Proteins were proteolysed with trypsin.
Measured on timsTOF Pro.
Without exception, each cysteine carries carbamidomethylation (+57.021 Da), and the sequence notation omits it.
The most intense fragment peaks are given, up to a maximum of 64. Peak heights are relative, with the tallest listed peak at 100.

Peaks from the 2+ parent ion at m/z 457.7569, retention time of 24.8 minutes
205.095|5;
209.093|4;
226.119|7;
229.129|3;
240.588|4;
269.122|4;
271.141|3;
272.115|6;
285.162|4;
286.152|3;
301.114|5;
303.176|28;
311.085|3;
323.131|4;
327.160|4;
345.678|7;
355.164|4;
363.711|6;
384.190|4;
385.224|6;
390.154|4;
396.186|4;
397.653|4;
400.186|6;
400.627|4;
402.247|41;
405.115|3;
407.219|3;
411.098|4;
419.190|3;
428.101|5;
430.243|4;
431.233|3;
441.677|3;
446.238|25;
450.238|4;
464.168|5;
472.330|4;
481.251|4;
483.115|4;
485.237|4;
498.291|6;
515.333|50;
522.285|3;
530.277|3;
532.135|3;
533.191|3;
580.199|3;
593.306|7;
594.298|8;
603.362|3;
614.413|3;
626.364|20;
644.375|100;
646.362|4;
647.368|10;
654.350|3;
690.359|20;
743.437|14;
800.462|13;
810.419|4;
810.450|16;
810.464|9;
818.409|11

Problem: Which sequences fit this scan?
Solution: NGVELVGAR (confident, 99%)

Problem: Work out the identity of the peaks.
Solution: {"y2-NH3": 229.129, "b3": 271.141, "y3-NH3": 286.152, "y3": 303.176, "y7-NH3++": 363.711, "y4-NH3": 385.224, "b4": 400.186, "y4": 402.247, "y5": 515.333, "y6-H2O": 626.364, "y6": 644.375, "y7": 743.437, "y8": 800.462}

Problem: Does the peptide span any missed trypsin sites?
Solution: None.

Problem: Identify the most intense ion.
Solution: The identity of the m/z 644.375 peak is y6: the last 6 residues (ELVGAR), charge 1+.